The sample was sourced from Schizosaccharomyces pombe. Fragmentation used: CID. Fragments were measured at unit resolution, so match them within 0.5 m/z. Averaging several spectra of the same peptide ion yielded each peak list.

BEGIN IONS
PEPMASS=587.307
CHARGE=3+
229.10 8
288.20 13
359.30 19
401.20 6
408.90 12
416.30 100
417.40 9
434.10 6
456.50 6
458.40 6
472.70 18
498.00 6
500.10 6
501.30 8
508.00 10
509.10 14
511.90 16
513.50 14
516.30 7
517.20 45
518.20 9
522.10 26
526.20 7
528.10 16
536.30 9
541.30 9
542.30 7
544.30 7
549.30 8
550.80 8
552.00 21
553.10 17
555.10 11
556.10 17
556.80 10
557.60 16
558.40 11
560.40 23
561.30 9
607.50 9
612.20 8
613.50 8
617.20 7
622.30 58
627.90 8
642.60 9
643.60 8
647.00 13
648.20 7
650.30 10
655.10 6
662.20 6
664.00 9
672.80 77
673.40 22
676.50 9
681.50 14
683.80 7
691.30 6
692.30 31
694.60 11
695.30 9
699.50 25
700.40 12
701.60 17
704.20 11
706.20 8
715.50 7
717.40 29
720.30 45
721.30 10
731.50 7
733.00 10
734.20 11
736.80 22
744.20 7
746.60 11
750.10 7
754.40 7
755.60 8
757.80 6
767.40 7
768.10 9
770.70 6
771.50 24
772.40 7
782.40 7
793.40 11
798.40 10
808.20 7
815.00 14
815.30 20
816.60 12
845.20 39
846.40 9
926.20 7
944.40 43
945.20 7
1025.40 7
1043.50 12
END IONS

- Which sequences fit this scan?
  {"ISDDSVEVVVEATGALR": "99%"}

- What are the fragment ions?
  288.20 y_2, 359.30 y_3, 416.30 y_4, 517.20 y_5, 717.40 y_7, 816.60 y_8, 408.90 y_8^2, 458.40 y_9^2, 508.00 y_10^2, 617.20 b_6, 845.20 b_8, 944.40 b_9, 472.70 b_9^2, 1043.50 b_10, 672.80 b_13^2, 701.60 b_14^2, 736.80 b_15^2, 793.40 b_16^2, 664.00 b_13-H2O^2, 692.30 b_14-H2O^2, 622.30 b_12^2 or y_12^2, 417.40 y_4 M+1

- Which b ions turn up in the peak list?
  b6, b8, b9, b10, b13, b14, b15 and b16.

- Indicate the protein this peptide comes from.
  Armadillo repeat protein involved in nucleocytoplasmic transport Syo2 (syo2, Q9P7W7), residues 86 to 102.